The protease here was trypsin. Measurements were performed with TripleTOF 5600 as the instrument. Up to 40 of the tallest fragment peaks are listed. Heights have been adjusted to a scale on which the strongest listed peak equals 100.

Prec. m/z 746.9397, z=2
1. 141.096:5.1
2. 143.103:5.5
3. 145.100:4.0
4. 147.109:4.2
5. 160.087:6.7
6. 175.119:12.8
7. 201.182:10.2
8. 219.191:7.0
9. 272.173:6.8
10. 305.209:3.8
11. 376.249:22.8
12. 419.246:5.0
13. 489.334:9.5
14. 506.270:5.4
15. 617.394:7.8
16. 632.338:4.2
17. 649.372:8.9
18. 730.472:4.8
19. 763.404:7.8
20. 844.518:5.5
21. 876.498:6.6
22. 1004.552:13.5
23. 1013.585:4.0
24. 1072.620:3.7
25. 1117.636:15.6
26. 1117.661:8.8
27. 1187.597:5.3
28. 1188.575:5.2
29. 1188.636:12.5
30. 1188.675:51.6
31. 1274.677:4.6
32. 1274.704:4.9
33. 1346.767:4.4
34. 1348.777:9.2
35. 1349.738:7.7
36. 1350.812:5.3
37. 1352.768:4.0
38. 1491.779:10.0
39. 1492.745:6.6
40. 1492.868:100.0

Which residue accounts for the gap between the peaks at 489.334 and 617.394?
A residue mass of 128.059, that of glutamine (Q), matches the observed gap of 128.060.

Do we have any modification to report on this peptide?
Yes (an iTRAQ 8-plex tag on the N-terminus).

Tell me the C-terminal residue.
R, that is, arginine.

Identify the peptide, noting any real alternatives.
1. (+304.21)-AIQLNPTYIR, 99%

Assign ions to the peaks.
[(175.119, "y1"), (376.249, "b1"), (489.334, "b2"), (617.394, "b3"), (632.338, "y5-NH3"), (649.372, "y5"), (730.472, "b4"), (763.404, "y6"), (844.518, "b5"), (876.498, "y7"), (1004.552, "y8"), (1117.636, "y9"), (1492.868, "precursor")]

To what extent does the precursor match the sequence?
The calculated m/z comes out at 746.9431, for an error of -4.5 ppm.